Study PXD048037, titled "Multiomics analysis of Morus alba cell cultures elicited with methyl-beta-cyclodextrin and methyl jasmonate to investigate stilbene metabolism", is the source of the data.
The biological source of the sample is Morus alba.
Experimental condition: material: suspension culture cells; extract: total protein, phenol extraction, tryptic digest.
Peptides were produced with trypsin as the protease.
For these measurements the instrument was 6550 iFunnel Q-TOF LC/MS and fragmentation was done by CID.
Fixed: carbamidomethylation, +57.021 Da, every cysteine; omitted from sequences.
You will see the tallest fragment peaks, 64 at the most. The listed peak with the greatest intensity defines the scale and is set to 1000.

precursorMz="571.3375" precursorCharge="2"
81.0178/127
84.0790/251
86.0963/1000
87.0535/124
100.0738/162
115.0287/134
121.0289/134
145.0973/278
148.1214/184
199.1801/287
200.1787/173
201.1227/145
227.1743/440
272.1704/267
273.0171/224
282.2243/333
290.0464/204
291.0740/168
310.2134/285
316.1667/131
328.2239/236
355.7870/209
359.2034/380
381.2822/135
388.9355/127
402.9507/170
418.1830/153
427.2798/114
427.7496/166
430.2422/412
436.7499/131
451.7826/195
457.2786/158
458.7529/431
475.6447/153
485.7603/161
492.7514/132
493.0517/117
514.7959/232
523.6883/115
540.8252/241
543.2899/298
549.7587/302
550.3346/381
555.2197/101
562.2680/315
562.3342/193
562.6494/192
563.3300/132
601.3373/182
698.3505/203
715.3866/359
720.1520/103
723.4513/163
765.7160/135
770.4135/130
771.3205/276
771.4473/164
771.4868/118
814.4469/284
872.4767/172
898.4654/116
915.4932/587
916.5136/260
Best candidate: LLTVNK[Carbamyl]ASPR (highly likely)
Mods: carbamylation on K6
Elemental formula: C49H88N16O15
Calculated mass: 1140.6615 Da
Intensity explained: 38%
Backbone bonds with an ion: 8 of 9
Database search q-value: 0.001
From protein: 31 kDa ribonucleoprotein (L484_018949, W9RV57)
Location: 211-220
Observed mass: 1140.660 Da
Order taken from the database: P9-R10
Peak assignments:
81.0178/127 (unassigned)
84.0790/251 (unassigned)
86.0963/1000 (imm L/I)
87.0535/124 (unassigned)
100.0738/162 (unassigned)
115.0287/134 (unassigned)
121.0289/134 (unassigned)
145.0973/278 (unassigned)
148.1214/184 (unassigned)
199.1801/287 (a2)
200.1787/173 (unassigned)
201.1227/145 (unassigned)
227.1743/440 (b2)
272.1704/267 (y2)
273.0171/224 (unassigned)
282.2243/333 (unassigned)
290.0464/204 (unassigned)
291.0740/168 (unassigned)
310.2134/285 (b3-H2O)
316.1667/131 (unassigned)
328.2239/236 (b3)
355.7870/209 (unassigned)
359.2034/380 (y3)
381.2822/135 (unassigned)
388.9355/127 (unassigned)
402.9507/170 (unassigned)
418.1830/153 (unassigned)
427.2798/114 (unassigned)
427.7496/166 (unassigned)
430.2422/412 (y4)
436.7499/131 (unassigned)
451.7826/195 (unassigned)
457.2786/158 (unassigned)
458.7529/431 (unassigned)
475.6447/153 (unassigned)
485.7603/161 (unassigned)
492.7514/132 (unassigned)
493.0517/117 (unassigned)
514.7959/232 (y9(2+))
523.6883/115 (unassigned)
540.8252/241 (unassigned)
543.2899/298 (unassigned)
549.7587/302 (unassigned)
550.3346/381 (unassigned)
555.2197/101 (unassigned)
562.2680/315 (unassigned)
562.3342/193 (precursor-H2O(2+))
562.6494/192 (unassigned)
563.3300/132 (unassigned)
601.3373/182 (y5)
698.3505/203 (y6-NH3)
715.3866/359 (y6)
720.1520/103 (unassigned)
723.4513/163 (unassigned)
765.7160/135 (unassigned)
770.4135/130 (unassigned)
771.3205/276 (unassigned)
771.4473/164 (unassigned)
771.4868/118 (unassigned)
814.4469/284 (y7)
872.4767/172 (unassigned)
898.4654/116 (y8-NH3)
915.4932/587 (y8)
916.5136/260 (unassigned)